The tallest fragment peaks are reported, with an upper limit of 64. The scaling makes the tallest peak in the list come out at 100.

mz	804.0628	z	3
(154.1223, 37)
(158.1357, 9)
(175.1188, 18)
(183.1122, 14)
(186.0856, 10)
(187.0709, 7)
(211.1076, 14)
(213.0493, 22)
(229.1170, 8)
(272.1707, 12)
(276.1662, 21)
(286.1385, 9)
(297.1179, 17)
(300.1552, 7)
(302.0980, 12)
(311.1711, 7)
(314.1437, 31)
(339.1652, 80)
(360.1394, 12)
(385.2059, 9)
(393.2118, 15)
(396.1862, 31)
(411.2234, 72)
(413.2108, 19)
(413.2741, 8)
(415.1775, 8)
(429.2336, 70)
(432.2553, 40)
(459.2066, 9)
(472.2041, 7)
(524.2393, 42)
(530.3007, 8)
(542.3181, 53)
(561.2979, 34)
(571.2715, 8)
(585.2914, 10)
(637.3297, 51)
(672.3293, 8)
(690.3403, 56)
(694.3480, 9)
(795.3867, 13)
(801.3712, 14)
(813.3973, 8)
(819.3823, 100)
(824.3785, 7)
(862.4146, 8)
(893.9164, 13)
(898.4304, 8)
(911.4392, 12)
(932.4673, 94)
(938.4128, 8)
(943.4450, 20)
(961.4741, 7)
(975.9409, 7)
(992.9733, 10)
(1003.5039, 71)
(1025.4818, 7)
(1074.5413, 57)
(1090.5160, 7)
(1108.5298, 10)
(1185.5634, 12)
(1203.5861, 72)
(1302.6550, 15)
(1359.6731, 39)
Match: (-17.03)-QVQGQLGEDLGVEAALEEEGVTR
Reliability: almost certain, 99%
Alternatives: nothing close
Mods: cyclisation to pyroglutamate on the N-terminus; Formula: C101H164N28O40; Bond coverage: 18 of 22; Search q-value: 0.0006
Assignments: 819.3823 = y_7, 932.4673 = y_8, 339.1652 = b_3, 1203.5861 = y_11, 1003.5039 = y_9, 1074.5413 = y_10, 690.3403 = y_6, 637.3297 = b_6, 432.2553 = y_4, 1359.6731 = y_13, 561.2979 = y_5, 396.1862 = b_4, 314.1437 = int. QGQ, 276.1662 = y_2, 413.2108 = int. VQGQ, 175.1188 = y_1, 1302.6550 = y_12, 211.1076 = b_2, 801.3712 = y_7-18, 183.1122 = a_2, 1185.5634 = y_11-18, 302.0980 = int. GED, 186.0856 = int. QG, 1108.5298 = b_11, 694.3480 = b_7, 385.2059 = int. DLGV, 286.1385 = int. DLG, 672.3293 = y_6-18, 229.1170 = int. DL, 938.4128 = b_9, 311.1711 = a_3, 300.1552 = int. LGE, 187.0709 = int. GE, 1090.5160 = b_11-18

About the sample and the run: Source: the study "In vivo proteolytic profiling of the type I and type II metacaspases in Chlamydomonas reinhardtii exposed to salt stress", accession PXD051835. The sample was prepared from Chlamydomonas reinhardtii. The digesting enzyme was trypsin. Spectra were acquired on Q Exactive HF.